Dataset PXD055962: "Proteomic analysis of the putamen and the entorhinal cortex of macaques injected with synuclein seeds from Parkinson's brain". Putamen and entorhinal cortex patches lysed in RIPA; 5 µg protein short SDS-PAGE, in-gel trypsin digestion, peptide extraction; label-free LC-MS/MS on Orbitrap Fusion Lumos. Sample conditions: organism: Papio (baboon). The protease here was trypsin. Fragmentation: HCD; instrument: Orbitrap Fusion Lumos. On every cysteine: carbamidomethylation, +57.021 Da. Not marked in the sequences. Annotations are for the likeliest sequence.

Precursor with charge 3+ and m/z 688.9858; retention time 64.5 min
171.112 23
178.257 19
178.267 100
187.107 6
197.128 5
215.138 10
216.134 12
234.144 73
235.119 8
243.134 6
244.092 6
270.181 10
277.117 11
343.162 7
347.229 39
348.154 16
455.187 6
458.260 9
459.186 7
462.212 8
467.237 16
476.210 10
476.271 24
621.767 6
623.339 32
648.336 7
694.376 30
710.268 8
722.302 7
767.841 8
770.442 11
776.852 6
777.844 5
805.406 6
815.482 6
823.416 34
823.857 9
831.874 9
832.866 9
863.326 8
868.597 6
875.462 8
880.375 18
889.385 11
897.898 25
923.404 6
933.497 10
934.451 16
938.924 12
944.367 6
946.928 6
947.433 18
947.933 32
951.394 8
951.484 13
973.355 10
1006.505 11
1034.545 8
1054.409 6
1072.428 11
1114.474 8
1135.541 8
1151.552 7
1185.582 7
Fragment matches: 171.112 (b_2), 215.138 (internal-EI-CO), 216.134 (y_2-H2O), 234.144 (y_2), 243.134 (internal-EI), 270.181 (b_3), 277.117 (internal-FE), 347.229 (y_3), 348.154 (internal-EAF), 458.260 (y_4-H2O), 467.237 (y_8-H2O^2), 476.210 (internal-QEAF), 476.271 (y_4), 623.339 (y_5), 694.376 (y_6), 805.406 (y_7-H2O), 823.416 (y_7), 880.375 (b_8), 889.385 (y_15-H2O^2), 934.451 (y_8-NH3), 938.924 (y_16-H2O^2), 951.484 (y_8), 1114.474 (b_10), 1185.582 (y_10)
Best match: GIVDQSQQAYQEAFEISK plus an aluminium ion in place of three protons (+23.958 Da), site not determined - good
Measured neutral mass: 2063.936 Da